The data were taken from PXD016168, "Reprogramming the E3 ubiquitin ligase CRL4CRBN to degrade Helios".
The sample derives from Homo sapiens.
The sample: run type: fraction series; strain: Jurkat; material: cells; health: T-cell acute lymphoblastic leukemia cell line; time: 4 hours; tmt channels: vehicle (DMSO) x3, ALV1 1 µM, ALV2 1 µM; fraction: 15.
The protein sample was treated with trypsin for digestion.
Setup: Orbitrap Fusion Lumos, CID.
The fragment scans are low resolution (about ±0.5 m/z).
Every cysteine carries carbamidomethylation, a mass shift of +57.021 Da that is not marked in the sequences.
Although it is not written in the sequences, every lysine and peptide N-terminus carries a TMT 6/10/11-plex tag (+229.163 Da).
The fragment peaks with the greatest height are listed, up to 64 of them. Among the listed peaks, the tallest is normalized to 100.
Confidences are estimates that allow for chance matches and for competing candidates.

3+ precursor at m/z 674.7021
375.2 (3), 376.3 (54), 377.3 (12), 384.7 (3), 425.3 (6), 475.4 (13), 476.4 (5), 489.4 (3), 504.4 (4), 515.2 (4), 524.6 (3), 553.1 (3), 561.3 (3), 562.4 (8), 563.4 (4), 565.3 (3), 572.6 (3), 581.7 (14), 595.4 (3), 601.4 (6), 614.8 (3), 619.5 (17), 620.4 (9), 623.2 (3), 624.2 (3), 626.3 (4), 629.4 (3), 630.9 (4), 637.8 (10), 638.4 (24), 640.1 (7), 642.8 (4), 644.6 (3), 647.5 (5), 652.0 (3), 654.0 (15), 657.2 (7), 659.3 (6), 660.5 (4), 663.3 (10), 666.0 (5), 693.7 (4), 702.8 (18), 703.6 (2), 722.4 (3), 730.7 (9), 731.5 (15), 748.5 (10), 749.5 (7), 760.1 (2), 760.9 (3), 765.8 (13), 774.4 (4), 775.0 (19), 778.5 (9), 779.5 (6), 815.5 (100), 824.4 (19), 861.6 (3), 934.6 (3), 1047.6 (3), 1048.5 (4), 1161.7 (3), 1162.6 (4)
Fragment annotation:
376.3  y_1
475.4  y_2
562.4  y_3
619.5  y_4
748.5  y_5
861.6  y_6
778.5  b_5
1047.6  b_8
1161.7  b_10
581.7  b_10++
637.8  b_11++
702.8  b_12++
774.4  b_14++
601.4  y_4-H2O
377.3  y_1 13C
476.4  y_2 13C
563.4  y_3 13C
620.4  y_4 13C
Matches:
#1 SWSSTPTAGGIEGSVK - 0.99
Elemental formula: C83[13C]8H146N20[15N]2O29
Mass error: +0.5 ppm
Intensity explained: 35%
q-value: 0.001
Protein: CAP-Gly domain-containing linker protein 4 (CLIP4, Q8N3C7)
Position in protein: 607-622
Species: Homo sapiens